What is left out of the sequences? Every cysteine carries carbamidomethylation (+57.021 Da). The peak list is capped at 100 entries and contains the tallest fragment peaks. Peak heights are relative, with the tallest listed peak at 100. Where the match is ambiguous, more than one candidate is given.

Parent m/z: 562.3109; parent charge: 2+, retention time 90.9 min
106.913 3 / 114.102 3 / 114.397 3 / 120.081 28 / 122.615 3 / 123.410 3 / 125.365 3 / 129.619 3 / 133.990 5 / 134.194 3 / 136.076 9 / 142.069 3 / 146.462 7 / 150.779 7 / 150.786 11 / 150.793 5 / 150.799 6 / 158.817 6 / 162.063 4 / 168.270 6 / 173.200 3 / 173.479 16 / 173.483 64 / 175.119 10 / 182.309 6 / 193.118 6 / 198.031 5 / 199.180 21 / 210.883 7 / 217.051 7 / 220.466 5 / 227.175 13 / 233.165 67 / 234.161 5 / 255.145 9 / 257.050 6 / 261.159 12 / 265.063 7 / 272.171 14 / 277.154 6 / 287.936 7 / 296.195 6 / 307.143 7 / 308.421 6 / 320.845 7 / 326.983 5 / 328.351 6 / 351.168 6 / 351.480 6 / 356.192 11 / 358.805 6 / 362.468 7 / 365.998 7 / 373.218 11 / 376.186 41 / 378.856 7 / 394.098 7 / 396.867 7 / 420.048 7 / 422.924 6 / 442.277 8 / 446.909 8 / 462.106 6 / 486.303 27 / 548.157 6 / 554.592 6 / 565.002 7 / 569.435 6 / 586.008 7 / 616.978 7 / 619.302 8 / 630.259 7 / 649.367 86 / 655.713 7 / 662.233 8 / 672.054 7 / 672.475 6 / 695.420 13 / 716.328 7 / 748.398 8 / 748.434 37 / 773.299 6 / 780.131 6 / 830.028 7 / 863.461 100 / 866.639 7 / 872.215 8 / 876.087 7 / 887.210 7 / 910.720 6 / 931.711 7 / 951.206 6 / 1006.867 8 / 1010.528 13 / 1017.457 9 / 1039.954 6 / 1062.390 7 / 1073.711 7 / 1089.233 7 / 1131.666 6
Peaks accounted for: imm(F) (120.081), imm(Y) (136.076), y1 (175.119), a2 (233.165), y2-NH3 (255.145), b2 (261.159), y2 (272.171), YI internal (277.154), y3-NH3 (356.192), y3 (373.218), b3 (376.186), y4 (486.303), y5 (649.367), y6 (748.434), y7 (863.461), y8 (1010.528)
Proposed peptides:
1) LFDVYITPR - 99%
Modified residues: none
Elemental formula: C54H82N12O14
Calculated mass: 1122.6073 Da
Precursor error: -0.1 ppm
Matched intensity: 44%
Cleavages seen: 8 of 8
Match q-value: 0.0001
From protein: Protein kinase domain-containing protein (CHLRE_10g457700v5, A0A2K3DBM5)
Location: 89-97
Neutral mass: 1122.607 Da

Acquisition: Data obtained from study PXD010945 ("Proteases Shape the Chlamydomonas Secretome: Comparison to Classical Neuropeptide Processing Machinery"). The sample was taken from Chlamydomonas reinhardtii. The sample: material: soluble secretome of mating gametes; extract: SDS-PAGE gel slice, tryptic digest. Protease used: trypsin. Setup: Orbitrap Fusion, HCD.